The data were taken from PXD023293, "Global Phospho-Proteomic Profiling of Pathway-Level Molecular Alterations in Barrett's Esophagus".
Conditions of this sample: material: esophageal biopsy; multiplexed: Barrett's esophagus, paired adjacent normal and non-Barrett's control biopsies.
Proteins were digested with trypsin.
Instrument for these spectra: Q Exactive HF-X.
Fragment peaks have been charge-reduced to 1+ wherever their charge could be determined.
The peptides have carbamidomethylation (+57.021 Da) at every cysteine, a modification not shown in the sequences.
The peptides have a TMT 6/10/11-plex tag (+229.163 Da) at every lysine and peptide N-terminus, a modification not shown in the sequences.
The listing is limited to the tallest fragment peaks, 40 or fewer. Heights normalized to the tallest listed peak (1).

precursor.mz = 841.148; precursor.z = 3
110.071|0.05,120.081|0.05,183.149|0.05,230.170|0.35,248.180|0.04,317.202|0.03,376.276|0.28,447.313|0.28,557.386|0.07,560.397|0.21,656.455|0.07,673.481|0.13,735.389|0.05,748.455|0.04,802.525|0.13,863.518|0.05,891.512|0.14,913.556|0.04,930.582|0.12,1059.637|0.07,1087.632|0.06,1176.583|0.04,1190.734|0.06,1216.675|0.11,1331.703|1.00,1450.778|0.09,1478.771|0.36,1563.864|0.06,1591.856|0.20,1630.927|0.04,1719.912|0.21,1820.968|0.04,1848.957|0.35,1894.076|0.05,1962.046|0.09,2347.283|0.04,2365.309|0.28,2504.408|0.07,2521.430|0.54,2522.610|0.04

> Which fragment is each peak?
120.081 imm F | 230.170 tag ion | 317.202 b1 | 376.276 y1 | 447.313 y2 | 560.397 y3 | 656.455 y4-NH3 | 673.481 y4 | 802.525 y5 | 863.518 a4 | 891.512 b4 | 913.556 y6-NH3 | 930.582 y6 | 1059.637 a6 | 1087.632 b6 | 1190.734 y8 | 1216.675 b7 | 1331.703 b8 | 1450.778 a9 | 1478.771 b9 | 1563.864 a10 | 1591.856 b10 | 1630.927 y12 | 1719.912 b11 | 1820.968 a12 | 1848.957 b12 | 1962.046 b13 | 2521.430 prec

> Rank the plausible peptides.
SCGKPVEDFIQELLAK
Chance of being right: 99%